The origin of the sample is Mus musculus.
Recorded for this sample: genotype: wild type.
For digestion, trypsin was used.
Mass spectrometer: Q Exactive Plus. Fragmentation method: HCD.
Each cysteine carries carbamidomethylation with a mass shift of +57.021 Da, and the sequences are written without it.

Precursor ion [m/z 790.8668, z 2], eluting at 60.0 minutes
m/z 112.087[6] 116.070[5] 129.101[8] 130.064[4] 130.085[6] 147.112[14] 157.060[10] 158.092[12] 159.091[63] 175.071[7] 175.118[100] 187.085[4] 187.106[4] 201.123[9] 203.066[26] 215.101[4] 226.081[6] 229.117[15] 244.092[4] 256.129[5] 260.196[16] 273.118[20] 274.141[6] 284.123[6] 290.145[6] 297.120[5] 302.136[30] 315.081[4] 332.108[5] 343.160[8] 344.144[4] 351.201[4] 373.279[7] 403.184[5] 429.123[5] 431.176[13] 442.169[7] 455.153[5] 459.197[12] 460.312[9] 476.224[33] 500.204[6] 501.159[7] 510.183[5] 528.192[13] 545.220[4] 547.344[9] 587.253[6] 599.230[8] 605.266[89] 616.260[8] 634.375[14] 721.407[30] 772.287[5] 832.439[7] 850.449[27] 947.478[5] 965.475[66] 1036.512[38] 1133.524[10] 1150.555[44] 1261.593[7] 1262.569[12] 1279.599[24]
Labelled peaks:
y1 +K	147.11
y2 +L	260.20
y3 +I	373.28
y4 +S	460.31
y5 +S	547.34
y6 +S	634.38
y7 +S	721.41
y8 +E	850.45
y9 +D	965.48
y10 +A	1036.51
y11 +N	1150.56
y12 +E	1279.60
b2 +SD	203.07
b3 +V	302.14
b4 +E	431.18
b5 +N	545.22
b6 +A	616.26
y1-H2O	129.10
y1-NH3	130.09
y8-H2O	832.44
y11-NH3	1133.52
y12-H2O	1261.59
y12-NH3	1262.57
b3-H2O	284.12
b5-NH3	528.19
b6-NH3	599.23
a2	175.07
a3	274.14
a4	403.18
int DV-CO	187.11
int SI	201.12
int DV	215.10
int EN-H2O	226.08
int VE	229.12
int EN	244.09
int DES	332.11
int VEN	343.16
int DVE	344.14
Putative peptide: SDVENADESSSSILK, confident, 99%
Molecular formula: C63H105N17O30
Theoretical neutral mass: 1579.7213 Da
Intensity explained: 55%
Backbone bonds with an ion: 13 of 14
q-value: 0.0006
Protein's organism: Mus musculus
Precursor neutral mass: 1579.719 Da
Order not shown by the fragments: S1-D2